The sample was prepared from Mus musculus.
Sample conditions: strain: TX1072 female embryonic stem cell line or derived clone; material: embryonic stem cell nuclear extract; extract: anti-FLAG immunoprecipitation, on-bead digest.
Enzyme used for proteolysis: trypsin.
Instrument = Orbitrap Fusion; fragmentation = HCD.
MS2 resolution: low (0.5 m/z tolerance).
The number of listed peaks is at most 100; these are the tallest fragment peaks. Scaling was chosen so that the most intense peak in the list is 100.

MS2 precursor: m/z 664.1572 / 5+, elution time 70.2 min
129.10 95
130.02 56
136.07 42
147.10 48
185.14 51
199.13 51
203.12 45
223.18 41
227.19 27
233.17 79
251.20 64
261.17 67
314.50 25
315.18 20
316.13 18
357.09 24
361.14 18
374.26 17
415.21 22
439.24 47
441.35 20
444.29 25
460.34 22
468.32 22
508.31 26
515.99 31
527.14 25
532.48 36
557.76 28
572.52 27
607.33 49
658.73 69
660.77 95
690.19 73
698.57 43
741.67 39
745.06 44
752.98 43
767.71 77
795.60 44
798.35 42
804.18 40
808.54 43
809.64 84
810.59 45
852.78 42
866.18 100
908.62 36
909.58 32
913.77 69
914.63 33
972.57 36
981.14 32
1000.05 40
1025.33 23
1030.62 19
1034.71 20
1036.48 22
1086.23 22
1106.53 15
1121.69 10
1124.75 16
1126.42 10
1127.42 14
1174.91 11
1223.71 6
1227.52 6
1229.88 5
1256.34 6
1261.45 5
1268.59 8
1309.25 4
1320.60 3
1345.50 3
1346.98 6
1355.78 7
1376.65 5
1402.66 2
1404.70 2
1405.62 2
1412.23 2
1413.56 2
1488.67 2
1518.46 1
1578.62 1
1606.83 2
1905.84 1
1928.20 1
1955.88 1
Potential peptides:
1. HLAGEVAKEWQELDDAEKAQREPLLTLVK, 99%
Modifications: none | Formula: C147H238N40O47 | Calculated mass: 3315.7463 Da | Precursor mass error: +1.0 ppm | Backbone bonds with an ion: 14 of 28 | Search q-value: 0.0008 | Neutral mass: 3315.750 Da | Residues the ladder does not order: H1-L2, A3-E5, E12-L13, A16-E17, K18-L25, T26-V28
Identified fragments: y1-H2O (129.10), y1 (147.10), a2 (223.18), b2-H2O (233.17), b2 (251.20), b4-H2O (361.14), y4 (460.34), b9++ (468.32), b5 (508.31), b6 (607.33), parent-H2O^5 (660.77), y18+++ or b12++ (690.19), y12++ (698.57), y14++ (798.35), b14++ (804.18), y16++ (913.77), y18++ (1034.71), b10 (1121.69), y21++ (1256.34), y22++ (1320.60), y23-H2O++ (1346.98), y23++ (1355.78), b14 (1606.83)